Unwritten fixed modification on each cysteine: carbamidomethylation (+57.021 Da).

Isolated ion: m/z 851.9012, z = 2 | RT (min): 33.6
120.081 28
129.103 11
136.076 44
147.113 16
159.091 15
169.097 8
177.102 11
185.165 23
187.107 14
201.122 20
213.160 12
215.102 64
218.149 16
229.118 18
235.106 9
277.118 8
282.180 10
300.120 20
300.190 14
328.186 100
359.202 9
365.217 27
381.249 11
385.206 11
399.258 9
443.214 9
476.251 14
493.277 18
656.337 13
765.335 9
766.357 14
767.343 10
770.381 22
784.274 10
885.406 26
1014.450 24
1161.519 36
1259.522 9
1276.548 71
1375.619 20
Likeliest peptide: VDLVDFEDNYQFAK (prob. 99%)
PTMs: none
Chemical formula: C78H111N17O26
Monoisotopic mass: 1701.7886 Da
Precursor error: -0.5 ppm
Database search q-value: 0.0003
From protein: Ficolin-2 (FCN2, Q15485)
Protein positions: 193-206
Organism: Homo sapiens
Measured neutral mass: 1701.788 Da
Ions assigned:
120.081 28 Imm-F
129.103 11 y1-H2O+
136.076 44 Imm-Y
147.113 16 y1+
159.091 15 unknown
169.097 8 unknown
177.102 11 unknown
185.165 23 int LV-CO
187.107 14 a2+
201.122 20 y2-NH3+
213.160 12 int LV
215.102 64 b2+
218.149 16 y2+
229.118 18 int DL
235.106 9 unknown
277.118 8 int FE
282.180 10 unknown
300.120 20 unknown
300.190 14 a3+
328.186 100 b3+
359.202 9 unknown
365.217 27 y3+
381.249 11 unknown
385.206 11 unknown
399.258 9 unknown
443.214 9 y7++
476.251 14 y4-NH3+
493.277 18 y4+
656.337 13 y5+
765.335 9 unknown
766.357 14 unknown
767.343 10 unknown
770.381 22 y6+
784.274 10 unknown
885.406 26 y7+
1014.450 24 y8+
1161.519 36 y9+
1259.522 9 y10-NH3+
1276.548 71 y10+
1375.619 20 y11+

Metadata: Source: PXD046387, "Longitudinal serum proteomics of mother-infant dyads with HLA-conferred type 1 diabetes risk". The specimen is from Homo sapiens. Conditions of this sample: material: cord blood serum; clinical group: HLA-conferred type 1 diabetes risk; time: birth. Protease for the digest: trypsin. The fragmentation method was HCD, and the measurements were made on Q Exactive HF.